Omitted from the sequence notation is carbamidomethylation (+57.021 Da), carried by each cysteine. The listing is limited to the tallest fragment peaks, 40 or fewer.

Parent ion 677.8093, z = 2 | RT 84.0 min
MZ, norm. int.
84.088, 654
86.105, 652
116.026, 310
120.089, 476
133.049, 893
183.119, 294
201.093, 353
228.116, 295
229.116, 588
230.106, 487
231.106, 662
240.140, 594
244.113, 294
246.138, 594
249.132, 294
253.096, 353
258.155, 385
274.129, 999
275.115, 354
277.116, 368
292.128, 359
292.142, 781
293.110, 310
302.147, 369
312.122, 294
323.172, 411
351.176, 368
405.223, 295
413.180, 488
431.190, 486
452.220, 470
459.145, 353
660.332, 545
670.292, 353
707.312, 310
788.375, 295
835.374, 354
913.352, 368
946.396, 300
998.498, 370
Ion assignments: 240.140 [b2-H2O] | 258.155 [b2] | 292.128 [y2] | 670.292 [b6-H2O] | 835.374 [b7] | 946.396 [b8-H2O]
Rank 1: EKTEAEFEVCL (probable, 90%)
PTMs: only the fixed ones | Precursor mass error: -6.0 ppm | Share of listed intensity explained: 13% | Bond coverage: 3 of 10 | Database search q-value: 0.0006 | Observed mass: 1353.604 Da

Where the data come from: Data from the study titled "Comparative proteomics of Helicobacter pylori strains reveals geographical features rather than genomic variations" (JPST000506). Sample conditions: organism: Helicobacter pylori. The sample was digested using trypsin.